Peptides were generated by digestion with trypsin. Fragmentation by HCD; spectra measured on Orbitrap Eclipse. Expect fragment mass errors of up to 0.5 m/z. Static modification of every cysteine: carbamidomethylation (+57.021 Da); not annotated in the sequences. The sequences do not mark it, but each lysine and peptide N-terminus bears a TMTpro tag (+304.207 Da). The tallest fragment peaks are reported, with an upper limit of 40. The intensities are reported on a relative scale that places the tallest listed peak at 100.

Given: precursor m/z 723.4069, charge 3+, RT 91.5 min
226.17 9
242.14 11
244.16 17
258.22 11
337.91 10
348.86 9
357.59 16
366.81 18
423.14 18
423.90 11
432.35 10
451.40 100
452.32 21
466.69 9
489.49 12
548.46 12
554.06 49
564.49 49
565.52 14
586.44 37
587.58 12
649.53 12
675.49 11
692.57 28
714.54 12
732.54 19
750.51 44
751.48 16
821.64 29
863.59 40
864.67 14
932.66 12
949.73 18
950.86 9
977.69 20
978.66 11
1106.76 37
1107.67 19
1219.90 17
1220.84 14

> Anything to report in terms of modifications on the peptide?
No, none to report.

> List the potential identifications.
QDTTLNELQEQLK
Confidence: 0.99
Could also be: none in contention

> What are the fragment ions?
432.35 b5^2 | 451.40 y1 | 452.32 y1 isotope | 489.49 b6^2 | 548.46 b2 | 554.06 b7^2 | 564.49 y2 | 565.52 y2 isotope | 649.53 b3 | 675.49 y3-17 | 692.57 y3 | 732.54 b4-18 | 750.51 b4 | 751.48 b4 isotope | 821.64 y4 | 863.59 b5 | 864.67 b5 isotope | 932.66 y5-17 | 949.73 y5 | 950.86 y5 isotope | 977.69 b6 | 978.66 b6 isotope | 1106.76 b7 | 1107.67 b7 isotope | 1219.90 b8 | 1220.84 b8 isotope